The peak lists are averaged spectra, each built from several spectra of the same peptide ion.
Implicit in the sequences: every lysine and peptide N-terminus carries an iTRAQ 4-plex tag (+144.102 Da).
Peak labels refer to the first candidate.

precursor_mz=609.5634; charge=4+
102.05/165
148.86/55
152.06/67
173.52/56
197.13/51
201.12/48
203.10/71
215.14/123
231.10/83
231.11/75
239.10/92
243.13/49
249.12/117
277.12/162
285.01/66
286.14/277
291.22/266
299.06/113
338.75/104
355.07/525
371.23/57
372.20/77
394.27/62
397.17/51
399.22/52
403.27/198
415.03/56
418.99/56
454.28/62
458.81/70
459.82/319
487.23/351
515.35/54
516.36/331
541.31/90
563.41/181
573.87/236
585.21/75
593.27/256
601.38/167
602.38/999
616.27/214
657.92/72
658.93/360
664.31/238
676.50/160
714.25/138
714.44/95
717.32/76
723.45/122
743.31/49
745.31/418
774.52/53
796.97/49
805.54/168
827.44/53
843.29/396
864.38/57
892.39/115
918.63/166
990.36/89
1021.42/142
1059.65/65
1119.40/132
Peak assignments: y1 +K at 291.22, y2 +K at 563.41, y3 +I at 676.50, y3++ at 338.75, y4 +E at 805.54, y4++ at 403.27, y5 +L at 918.63, y5++ at 459.82, y6++ +I at 516.36, y7++ +D at 573.87, y8++ +G at 602.38, y9++ +I at 658.93, y10++ +E at 723.45, b4 at 585.21, b5 +E at 714.25, b6 +E at 843.29, b7 +F at 990.36, b8 +E at 1119.40, y4-H2O++ at 394.27, y10-H2O++ at 714.44, b3-H3PO4 at 372.20, b4-H3PO4 at 487.23, b5-H3PO4 at 616.27, b6-H3PO4 at 745.31, b7-H3PO4 at 892.39, b8-H3PO4 at 1021.42, EI-CO internal at 215.14, EI internal at 243.13, EF-CO internal at 249.12, EF internal at 277.12, IGD internal at 286.14, IGDI internal at 399.22, immonium E at 102.05
Peptide: TGS[Phospho]DEEFEIGDILEIKK
Estimated probability: 70%
Could also be: T[Phospho]GSDEEFEIGDILEIKK [30%]
The peaks do not settle the modification site.

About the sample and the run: Sampled organism(s): Plasmodium falciparum. For these spectra the fragmentation method was HCD.